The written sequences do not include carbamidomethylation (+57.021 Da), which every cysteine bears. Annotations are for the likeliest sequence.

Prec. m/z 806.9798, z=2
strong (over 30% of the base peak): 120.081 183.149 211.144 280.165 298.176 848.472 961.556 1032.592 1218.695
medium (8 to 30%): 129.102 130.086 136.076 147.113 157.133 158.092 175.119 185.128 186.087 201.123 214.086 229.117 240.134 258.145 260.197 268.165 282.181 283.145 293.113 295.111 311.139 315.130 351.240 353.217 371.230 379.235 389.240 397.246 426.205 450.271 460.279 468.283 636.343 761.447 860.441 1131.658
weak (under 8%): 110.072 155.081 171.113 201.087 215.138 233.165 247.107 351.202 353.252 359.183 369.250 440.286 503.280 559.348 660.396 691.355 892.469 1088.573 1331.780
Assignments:
  147.113 y1 +K
  260.197 y2 +L
  389.240 y3 +E
  460.279 y4 +A
  559.348 y5 +V
  660.396 y6 +T
  761.447 y7 +T
  848.472 y8 +S
  961.556 y9 +L
  1032.592 y10 +A
  1131.658 y11 +V
  1218.695 y12 +S
  1331.780 y13 +L
  185.128 b2 +AL
  282.181 b3 +P
  129.102 y1-H2O
  130.086 y1-NH3
  371.230 y3-H2O
  157.133 a2
  240.134 int SVA-H2O
  258.145 int SVA
  280.165 int PLS-H2O
  298.176 int PLS
  397.246 int PLSV
  468.283 int PLSVA
Sequences that fit:
1. ALPLSVALSTTVAELK (prob. 99%)
Modifications: none
Elemental formula: C73H129N17O23
Calculated monoisotopic mass: 1611.9447 Da
Mass error: +0.2 ppm
Explained intensity: 49%
Bonds covered: 14 of 15
Precursor neutral mass: 1611.945 Da
Residues the ladder does not order: A1-L2

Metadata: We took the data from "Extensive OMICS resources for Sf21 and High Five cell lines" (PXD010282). The study covers Spodoptera frugiperda and Trichoplusia ni. Recorded for this sample: strain: Sf21; material: cells; extract: tryptic peptides, high pH reversed-phase prefractionated; method: MaxQuant Andromeda peak list, HCD FTMS. The peptides come from proteins digested with trypsin. The software merged each recognised isotope cluster into one peak at charge 1.